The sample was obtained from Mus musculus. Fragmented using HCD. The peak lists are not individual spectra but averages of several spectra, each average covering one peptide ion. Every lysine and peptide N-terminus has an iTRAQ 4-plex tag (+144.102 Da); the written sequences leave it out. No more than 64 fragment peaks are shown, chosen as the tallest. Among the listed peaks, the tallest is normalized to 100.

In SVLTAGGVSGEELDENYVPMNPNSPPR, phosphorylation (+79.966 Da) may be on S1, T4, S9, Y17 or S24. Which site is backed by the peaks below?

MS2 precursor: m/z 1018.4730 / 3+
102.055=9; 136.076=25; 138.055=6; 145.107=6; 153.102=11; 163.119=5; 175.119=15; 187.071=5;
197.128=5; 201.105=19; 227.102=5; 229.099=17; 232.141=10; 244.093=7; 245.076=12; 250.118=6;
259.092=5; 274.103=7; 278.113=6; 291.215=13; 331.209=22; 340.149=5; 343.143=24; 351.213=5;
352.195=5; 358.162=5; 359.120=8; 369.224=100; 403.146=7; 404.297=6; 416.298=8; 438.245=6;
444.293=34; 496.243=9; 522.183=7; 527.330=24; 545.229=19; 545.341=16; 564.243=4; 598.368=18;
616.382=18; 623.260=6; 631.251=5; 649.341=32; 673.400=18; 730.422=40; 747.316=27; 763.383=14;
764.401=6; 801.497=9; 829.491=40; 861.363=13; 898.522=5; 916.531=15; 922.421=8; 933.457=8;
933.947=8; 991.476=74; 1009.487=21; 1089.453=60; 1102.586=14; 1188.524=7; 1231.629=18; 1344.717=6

SVLTAGGVSGEELDENYVPMNPNS[+79.9663]PPR, modified at S24. With the modification on S24 there is a fit to y9++ at 545.229, y6 at 747.316 and y9 at 1089.453; with it on Y17 there is not. Localization to S24 is in line with y9++ at 545.229, y6 at 747.316 and y9 at 1089.453; localization to S9 is not. Ion evidence (b7 at 730.422, b8 at 829.491 and y9 at 1089.453) fits S24, not T4.

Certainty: near certain
Fragment annotation:
- imm E, 102.055
- imm Y, 136.076
- cleaved tag, 145.107
- y1, 175.119
- internal GE, 187.071
- internal VP, 197.128
- internal PM-CO, 201.105
- internal PM, 229.099
- b1, 232.141
- internal EN, 244.093
- internal DE, 245.076
- internal NY-CO, 250.118
- internal EE, 259.092
- internal SGE, 274.103
- internal NY, 278.113
- b2, 331.209
- internal ELD-H2O, 340.149
- internal PMN, 343.143
- y3-H2O, 351.213
- y3-NH3, 352.195
- internal ELD, 358.162
- internal DEN, 359.120
- y3, 369.224
- internal SGEE, 403.146
- a3, 416.298
- y4-H3PO4, 438.245
- b3, 444.293
- y9-H3PO4++, 496.243
- internal DENY, 522.183
- b4-H2O, 527.330
- y9++, 545.229
- b4, 545.341
- b5-H2O, 598.368
- b5, 616.382
- y6-H3PO4, 649.341
- b6, 673.400
- b7, 730.422
- y6, 747.316
- y7-H3PO4, 763.383
- a8, 801.497
- b8, 829.491
- y7, 861.363
- b9, 916.531
- y9-H3PO4, 991.476
- y9, 1089.453
- b11, 1102.586
- y10, 1188.524
- b12, 1231.629
- b13, 1344.717